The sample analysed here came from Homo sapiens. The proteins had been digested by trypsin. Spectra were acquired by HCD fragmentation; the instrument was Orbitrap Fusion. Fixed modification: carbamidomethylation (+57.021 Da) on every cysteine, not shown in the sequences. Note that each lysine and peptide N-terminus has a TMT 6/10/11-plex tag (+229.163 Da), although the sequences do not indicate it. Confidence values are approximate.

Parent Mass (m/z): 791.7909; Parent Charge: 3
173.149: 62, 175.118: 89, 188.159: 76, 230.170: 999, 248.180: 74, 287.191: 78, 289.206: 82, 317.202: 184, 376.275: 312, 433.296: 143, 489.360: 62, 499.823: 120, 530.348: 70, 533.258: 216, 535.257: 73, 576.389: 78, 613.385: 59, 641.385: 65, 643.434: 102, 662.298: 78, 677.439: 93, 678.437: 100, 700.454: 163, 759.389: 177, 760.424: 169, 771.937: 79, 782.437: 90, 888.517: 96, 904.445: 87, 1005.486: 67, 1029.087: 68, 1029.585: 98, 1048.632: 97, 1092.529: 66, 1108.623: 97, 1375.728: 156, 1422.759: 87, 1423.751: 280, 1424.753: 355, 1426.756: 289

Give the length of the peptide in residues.
The peptide is 17 residues long.

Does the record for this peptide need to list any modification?
Negative.

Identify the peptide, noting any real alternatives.
SPQVKPASTMGMGPLGK
How sure: 0.99

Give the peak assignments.
- tag ion, 230.170
- a(1), 289.206
- b(1), 317.202
- y(1), 376.275
- y(2), 433.296
- b(5)(2+), 499.823
- a(4), 613.385
- b(4), 641.385
- y(4), 643.434
- y(5), 700.454
- b(11)(2+), 771.937
- y(7), 888.517
- y(16)(2+), 1029.087
- y(16)(2+)+i, 1029.585
- y(12), 1375.728

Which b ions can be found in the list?
b1, b4, b5 and b11.